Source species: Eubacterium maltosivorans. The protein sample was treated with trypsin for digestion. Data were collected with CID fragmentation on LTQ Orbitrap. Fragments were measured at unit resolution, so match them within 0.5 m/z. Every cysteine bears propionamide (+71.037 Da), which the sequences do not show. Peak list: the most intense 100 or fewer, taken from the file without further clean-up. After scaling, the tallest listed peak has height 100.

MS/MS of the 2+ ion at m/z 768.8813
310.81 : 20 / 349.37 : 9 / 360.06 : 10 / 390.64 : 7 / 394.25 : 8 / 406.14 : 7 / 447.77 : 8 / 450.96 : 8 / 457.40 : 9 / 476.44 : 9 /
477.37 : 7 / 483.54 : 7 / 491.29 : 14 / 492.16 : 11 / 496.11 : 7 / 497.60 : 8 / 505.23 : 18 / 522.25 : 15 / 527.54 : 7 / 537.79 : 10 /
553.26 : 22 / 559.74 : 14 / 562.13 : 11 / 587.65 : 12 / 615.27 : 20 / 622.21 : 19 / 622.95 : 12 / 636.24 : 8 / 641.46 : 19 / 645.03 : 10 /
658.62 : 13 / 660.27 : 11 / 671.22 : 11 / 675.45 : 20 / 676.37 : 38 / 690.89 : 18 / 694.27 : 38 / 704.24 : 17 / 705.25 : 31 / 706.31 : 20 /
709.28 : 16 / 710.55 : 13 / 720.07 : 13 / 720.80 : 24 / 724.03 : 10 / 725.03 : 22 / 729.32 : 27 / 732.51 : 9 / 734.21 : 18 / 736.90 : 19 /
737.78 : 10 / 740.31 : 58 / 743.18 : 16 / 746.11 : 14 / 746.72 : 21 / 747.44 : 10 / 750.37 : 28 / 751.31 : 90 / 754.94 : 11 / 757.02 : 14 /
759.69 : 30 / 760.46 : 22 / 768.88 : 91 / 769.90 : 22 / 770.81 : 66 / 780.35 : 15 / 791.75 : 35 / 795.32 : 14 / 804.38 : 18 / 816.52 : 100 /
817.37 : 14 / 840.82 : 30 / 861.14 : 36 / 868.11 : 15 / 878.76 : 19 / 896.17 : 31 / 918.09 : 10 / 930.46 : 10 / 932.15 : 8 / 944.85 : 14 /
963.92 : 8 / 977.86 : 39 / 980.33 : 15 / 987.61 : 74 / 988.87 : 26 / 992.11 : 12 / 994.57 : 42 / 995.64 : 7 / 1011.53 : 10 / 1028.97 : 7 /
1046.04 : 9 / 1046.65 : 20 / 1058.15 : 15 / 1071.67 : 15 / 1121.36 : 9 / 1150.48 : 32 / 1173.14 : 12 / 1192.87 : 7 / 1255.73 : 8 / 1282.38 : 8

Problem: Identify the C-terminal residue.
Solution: It is arginine (R).

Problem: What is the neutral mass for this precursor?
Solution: The neutral mass is 1535.748 Da, from (m/z − 1.00728) × 2.

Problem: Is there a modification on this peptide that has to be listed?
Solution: The answer is no.

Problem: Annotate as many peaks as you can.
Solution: {"491.29": "y5", "522.25": "a5", "641.46": "y12 2+", "816.52": "y8", "817.37": "y8 13C", "930.46": "y9 or b9-NH3", "987.61": "y10", "1046.65": "b10", "1150.48": "y11"}

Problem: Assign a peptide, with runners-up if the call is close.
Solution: VGVMYGNPEVTTGGR
Posterior probability: 99%
Alternative assignments: none

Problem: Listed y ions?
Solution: y5, y8, y10, y11 and y12.

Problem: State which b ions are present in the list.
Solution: b10.

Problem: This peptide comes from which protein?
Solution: Protein RecA (recA, A0A4P9C4Q8), residues 214 to 228.